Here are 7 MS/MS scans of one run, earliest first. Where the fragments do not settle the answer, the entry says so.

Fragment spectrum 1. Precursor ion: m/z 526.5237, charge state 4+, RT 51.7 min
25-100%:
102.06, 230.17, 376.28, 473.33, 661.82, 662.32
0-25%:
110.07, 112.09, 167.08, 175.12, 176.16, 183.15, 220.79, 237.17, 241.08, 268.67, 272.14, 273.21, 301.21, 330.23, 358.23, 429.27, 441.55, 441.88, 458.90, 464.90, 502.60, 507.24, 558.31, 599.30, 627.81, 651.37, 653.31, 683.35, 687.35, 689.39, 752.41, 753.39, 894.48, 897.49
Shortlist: {"(+229.16)-QAEEESHRGS(+79.97)PIPK(+229.16)": "favoured, 80%", "(+229.16)-QAEEES(+79.97)HRGSPIPK(+229.16)": "outside chance, 20%"}
Source protein: Deoxynucleotidyltransferase terminal-interacting protein 1 (Dnttip1, Q99LB0) | Taxon: Mus musculus | Measured neutral mass: 2102.066 Da
Fragment ions (best match): y2 at 473.33 | intact tag at 230.17 | b10-H3PO4(2+) isotope at 662.32 | immonium E at 102.06 | y1 at 376.28 | b10-H3PO4(2+) at 661.82 | y2(2+) at 237.17 | b2 at 429.27 | b3 at 558.31 | immonium H at 110.07 | b1 at 358.23 | b4 at 687.35 | a1 at 330.23 | immonium R-NH3 at 112.09

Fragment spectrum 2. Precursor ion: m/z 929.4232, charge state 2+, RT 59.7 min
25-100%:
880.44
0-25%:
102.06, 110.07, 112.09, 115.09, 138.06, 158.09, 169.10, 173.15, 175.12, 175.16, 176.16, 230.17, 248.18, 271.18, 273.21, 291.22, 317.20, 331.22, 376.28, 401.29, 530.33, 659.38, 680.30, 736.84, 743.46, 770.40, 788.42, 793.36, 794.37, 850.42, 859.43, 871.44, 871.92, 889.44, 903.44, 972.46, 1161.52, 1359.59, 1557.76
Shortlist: {"(+229.16)-SS(+79.97)GREEDEEELLR": "probable, 95%"}
Source protein: Actin-binding LIM protein 1 (Ablim1, Q8K4G5) | Taxon: Mus musculus | Measured neutral mass: 1856.832 Da | Order taken from the database: S2-R4
Fragment ions: precursor-H3PO4(2+) at 880.44 | y1 at 175.12 | intact tag at 230.17 | y6 at 788.42 | b7-H3PO4 at 972.46 | y3 at 401.29 | b4-NH3 at 680.30 | y4 at 530.33 | y7 at 903.44 | immonium R-NH3 at 112.09 | b11-H3PO4(2+) at 736.84 | b10-H3PO4 at 1359.59 | y1-NH3 at 158.09 | immonium E at 102.06 | b1 at 317.20 | y5 at 659.38 | y2-NH3 at 271.18 | y6-H2O at 770.40 | y9 at 1161.52

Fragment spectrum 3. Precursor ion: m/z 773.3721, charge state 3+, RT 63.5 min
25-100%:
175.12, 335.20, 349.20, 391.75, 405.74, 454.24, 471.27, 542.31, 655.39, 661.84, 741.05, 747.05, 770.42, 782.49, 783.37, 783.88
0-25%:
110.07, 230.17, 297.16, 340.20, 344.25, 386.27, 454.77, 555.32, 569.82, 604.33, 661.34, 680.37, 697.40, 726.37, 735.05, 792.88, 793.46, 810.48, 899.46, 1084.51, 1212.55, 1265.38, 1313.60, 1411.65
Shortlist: {"(+229.16)-RHSSLPTES(+79.97)DEDIAPAQR": "probable, 85%", "(+229.16)-RHSSLPT(+79.97)ESDEDIAPAQR": "outside chance, 15%"}
Source protein: AP-3 complex subunit delta-1 (Ap3d1, O54774) | Taxon: Mus musculus | Measured neutral mass: 2317.094 Da | Order taken from the database: H2-S4, P6-D10, P15-Q17
Fragment ions (best match): y4 at 471.27 | y5 at 542.31 | y1 at 175.12 | y6 at 655.39 | b12-H3PO4(2+) at 783.37 | b5(2+) at 405.74 | y7 at 770.42 | a5 at 782.49 | y4-NH3 at 454.24 | b4(2+) at 349.20 | b5 at 810.48 | b10-H3PO4(2+) at 661.34 | y8 at 899.46 | immonium H at 110.07 | b4 at 697.40 | b5-NH3 at 793.46 | b4-H2O(2+) at 340.20 | b1 at 386.27 | y11-H3PO4 at 1212.55 | b4-NH3 at 680.37 | intact tag at 230.17 | internal-PAQ at 297.16 | y12-H3PO4 at 1313.60

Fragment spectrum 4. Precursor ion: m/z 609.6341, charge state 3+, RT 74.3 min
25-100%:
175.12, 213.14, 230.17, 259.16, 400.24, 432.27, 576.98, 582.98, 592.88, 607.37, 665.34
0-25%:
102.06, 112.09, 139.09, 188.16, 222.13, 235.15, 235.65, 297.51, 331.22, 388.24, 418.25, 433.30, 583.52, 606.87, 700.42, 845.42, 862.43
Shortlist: {"(+229.16)-TS(+79.97)PQELSEEVSRR": "probable, 95%", "(+229.16)-T(+79.97)SPQELSEEVSRR": "outside chance, 5%"}
Source protein: E3 ubiquitin-protein ligase NEDD4-like (Nedd4l, Q8CFI0) | Taxon: Mus musculus | Measured neutral mass: 1825.880 Da | Order taken from the database: P3-L6, S7-E9, S11-R12
Fragment ions (best match): precursor-H3PO4(3+) at 576.98 | intact tag at 230.17 | y1 at 175.12 | b2-H3PO4 at 400.24 | y4(2+) at 259.16 | y11(2+) at 665.34 | y3 at 418.25 | b1 at 331.22 | y7 at 862.43 | immonium E at 102.06 | y7-NH3 at 845.42 | immonium R-NH3 at 112.09

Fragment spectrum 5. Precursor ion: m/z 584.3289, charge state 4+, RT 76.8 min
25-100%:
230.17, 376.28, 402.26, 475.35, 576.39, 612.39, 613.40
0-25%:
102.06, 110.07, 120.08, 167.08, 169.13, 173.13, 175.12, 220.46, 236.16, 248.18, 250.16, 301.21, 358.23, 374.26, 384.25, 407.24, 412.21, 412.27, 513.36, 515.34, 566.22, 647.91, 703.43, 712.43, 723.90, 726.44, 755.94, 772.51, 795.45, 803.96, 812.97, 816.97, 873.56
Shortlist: {"(+229.16)-ATPLNSES(+79.97)PVRTPVTVK(+229.16)": "secure, 99%"}
Source protein: C2 domain-containing protein 2 (C2cd2, E9Q3C1) | Taxon: Mus musculus | Measured neutral mass: 2333.286 Da | Order taken from the database: P3-L4, S6-S8, P9-V10, P13-V14
Fragment ions: b2 at 402.26 | y1 at 376.28 | intact tag at 230.17 | y3 at 576.39 | y9(2+) at 613.40 | b4 at 612.39 | y2 at 475.35 | y12-H3PO4(2+) at 755.94 | y10-H3PO4(2+) at 647.91 | y11-H3PO4(2+) at 712.43 | b1 at 301.21 | b2-H2O at 384.25 | b5 at 726.44 | y13-H3PO4(2+) at 812.97 | y5 at 772.51 | immonium E at 102.06 | a2 at 374.26 | y7(2+) at 515.34 | b6-H2O at 795.45 | y6 at 873.56

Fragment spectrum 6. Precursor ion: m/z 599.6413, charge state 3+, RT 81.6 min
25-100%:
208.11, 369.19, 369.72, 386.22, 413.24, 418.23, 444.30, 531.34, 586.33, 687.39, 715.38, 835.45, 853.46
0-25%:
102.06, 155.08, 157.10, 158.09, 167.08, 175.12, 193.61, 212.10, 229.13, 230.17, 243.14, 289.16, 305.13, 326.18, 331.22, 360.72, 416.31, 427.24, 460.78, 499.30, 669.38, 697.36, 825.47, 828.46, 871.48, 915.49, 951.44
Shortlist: {"(+229.16)-TISSS(+79.97)PSIESLPGGR": "favoured, 75%", "(+229.16)-TISS(+79.97)SPSIESLPGGR": "outside chance, 25%"}
Source protein: TBC1 domain family member 5 (Tbc1d5, Q80XQ2) | Taxon: Mus musculus | Measured neutral mass: 1795.902 Da
Fragment ions (best match): y4 at 386.22 | y7 at 715.38 | y6 at 586.33 | b3 at 531.34 | y4-NH3 at 369.19 | b2 at 444.30 | b5-H3PO4 at 687.39 | b1 at 331.22 | y8 at 828.46 | y7-H2O at 697.36 | b7-H2O at 951.44 | y1 at 175.12 | y5 at 499.30 | intact tag at 230.17 | y4(2+) at 193.61 | y9 at 915.49 | internal-PG at 155.08 | y1-NH3 at 158.09 | y3 at 289.16 | a2 at 416.31 | internal-PGG at 212.10 | immonium E at 102.06 | internal-IE at 243.14 | b7-H3PO4 at 871.48

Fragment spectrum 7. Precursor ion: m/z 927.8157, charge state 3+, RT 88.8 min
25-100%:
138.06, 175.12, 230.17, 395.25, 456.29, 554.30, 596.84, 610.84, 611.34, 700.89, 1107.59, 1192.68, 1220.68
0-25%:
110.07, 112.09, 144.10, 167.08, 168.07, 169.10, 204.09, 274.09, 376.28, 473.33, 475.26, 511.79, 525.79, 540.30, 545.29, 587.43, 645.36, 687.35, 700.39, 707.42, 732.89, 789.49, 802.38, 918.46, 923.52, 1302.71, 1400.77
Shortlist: {"(+229.16)-K(+229.16)SDC(+57.02)TGLPPSM(+15.99)LTNPAT(+79.97)PLAR": "probable, 90%"}
Source protein: PiggyBac transposable element-derived protein 5 (Pgbd5, D3YZI9) | Taxon: Mus musculus | Measured neutral mass: 2780.425 Da | Order taken from the database: S2-D3, P8-T17, P18-A20
Fragment ions: b6(2+) at 554.30 | y4 at 456.29 | intact tag at 230.17 | b7(2+) isotope at 611.34 | b6 at 1107.59 | a7 at 1192.68 | b7 at 1220.68 | b3(2+) at 395.25 | b7(2+) at 610.84 | y1 at 175.12 | b3 at 789.49 | y7-H3PO4 at 707.42 | b4(2+) at 475.26 | b5(2+) at 525.79 | b6-H2O(2+) at 545.29 | internal-PA at 169.10 | immonium R-NH3 at 112.09 | b1 at 587.43

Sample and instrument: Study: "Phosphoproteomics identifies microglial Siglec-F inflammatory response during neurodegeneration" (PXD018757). Biological source: Mus musculus. Sample conditions: method: TMT labelled, phosphopeptide enrichment, LC-MS/MS. The proteins underwent trypsin digestion. The technique used to fragment the peptides was HCD.